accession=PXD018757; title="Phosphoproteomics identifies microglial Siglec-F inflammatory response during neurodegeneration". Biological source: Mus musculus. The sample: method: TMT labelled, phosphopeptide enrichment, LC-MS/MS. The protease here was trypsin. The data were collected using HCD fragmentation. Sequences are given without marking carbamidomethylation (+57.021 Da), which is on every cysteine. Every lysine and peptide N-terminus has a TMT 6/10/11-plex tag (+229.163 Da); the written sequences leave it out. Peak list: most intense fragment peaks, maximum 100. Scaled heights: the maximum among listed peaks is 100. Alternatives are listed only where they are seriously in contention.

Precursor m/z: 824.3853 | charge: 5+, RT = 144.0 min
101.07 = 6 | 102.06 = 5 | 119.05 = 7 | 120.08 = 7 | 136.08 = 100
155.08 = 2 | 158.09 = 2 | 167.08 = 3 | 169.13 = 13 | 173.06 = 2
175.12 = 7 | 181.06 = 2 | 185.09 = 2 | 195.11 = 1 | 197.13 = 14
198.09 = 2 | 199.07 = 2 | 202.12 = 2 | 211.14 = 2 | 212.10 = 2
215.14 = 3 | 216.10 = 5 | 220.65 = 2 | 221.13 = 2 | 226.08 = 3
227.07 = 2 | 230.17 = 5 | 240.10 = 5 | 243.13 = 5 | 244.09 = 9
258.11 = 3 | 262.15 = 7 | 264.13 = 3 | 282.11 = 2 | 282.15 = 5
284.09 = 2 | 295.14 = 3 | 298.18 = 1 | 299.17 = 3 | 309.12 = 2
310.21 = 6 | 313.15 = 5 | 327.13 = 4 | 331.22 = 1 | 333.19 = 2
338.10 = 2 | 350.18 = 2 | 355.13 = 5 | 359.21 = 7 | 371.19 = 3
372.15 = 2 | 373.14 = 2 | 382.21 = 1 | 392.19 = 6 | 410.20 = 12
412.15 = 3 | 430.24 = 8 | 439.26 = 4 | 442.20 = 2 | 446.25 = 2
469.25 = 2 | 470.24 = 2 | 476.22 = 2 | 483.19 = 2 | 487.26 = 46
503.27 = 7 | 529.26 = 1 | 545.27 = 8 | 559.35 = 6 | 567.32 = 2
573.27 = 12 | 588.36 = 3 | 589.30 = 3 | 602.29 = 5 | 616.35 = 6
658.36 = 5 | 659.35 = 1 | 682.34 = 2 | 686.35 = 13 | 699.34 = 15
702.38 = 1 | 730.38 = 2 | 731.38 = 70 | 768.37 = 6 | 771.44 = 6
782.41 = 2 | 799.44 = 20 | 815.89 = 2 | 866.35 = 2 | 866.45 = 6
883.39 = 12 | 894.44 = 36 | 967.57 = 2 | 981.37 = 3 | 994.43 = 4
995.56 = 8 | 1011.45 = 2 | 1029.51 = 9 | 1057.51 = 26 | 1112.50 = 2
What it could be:
1. ESGLDYYPPSQYLLPVLEQDGAENTQDS[+79.9663]PDGPASR [99%]
Mods: phosphorylation on S28 | Chemical formula: C173[13C]4H267N43[15N]O67P | Bonds covered: 16 of 34 | From protein: E3 ubiquitin-protein ligase LRSAM1 (Lrsam1, Q80ZI6)
Assigned peaks:
- 101.07: Q immonium
- 102.06: E immonium
- 136.08: Y immonium
- 155.08: int. GP
- 158.09: y1-NH3
- 167.08: int. PS-H2O
- 169.13: int. PV-CO
- 173.06: int. DG
- 175.12: y1
- 185.09: int. PS
- 195.11: int. PP
- 197.13: int. PV
- 198.09: int. SQ-H2O
- 211.14: int. LP
- 215.14: int. LE-CO
- 216.10: int. SQ
- 230.17: whole tag
- 240.10: int. EQ-H2O
- 243.13: int. LE
- 244.09: int. QD
- 258.11: int. EQ
- 262.15: y2
- 264.13: int. PPS-H2O
- 282.15: int. PPS
- 295.14: int. PSQ-H2O
- 310.21: int. LPV
- 313.15: int. PSQ
- 331.22: a1
- 333.19: y3
- 350.18: y7²⁺
- 355.13: int. EQD-H2O
- 359.21: b1
- 371.19: int. LEQ
- 372.15: int. QDGA
- 373.14: int. EQD
- 410.20: int. PPSQ
- 430.24: y4
- 439.26: int. PVLE
- 442.20: y9-H3PO4²⁺
- 446.25: b2
- 469.25: y5-H2O
- 470.24: y5-NH3
- 476.22: int. PSQY
- 487.26: y5
- 503.27: b3
- 567.32: int. PVLEQ
- 573.27: int. PPSQY
- 588.36: a4
- 589.30: int. PSQYL
- 602.29: y6
- 616.35: b4
- 682.34: int. PVLEQD
- 686.35: int. PPSQYL
- 699.34: y7
- 702.38: int. PSQYLL
- 731.38: b5
- 768.37: y8-H3PO4
- 866.35: y8
- 866.45: a6
- 883.39: y9-H3PO4
- 894.44: b6
- 981.37: y9
- 1011.45: y10-H3PO4
- 1029.51: a7
- 1057.51: b7
- 1112.50: y11-H3PO4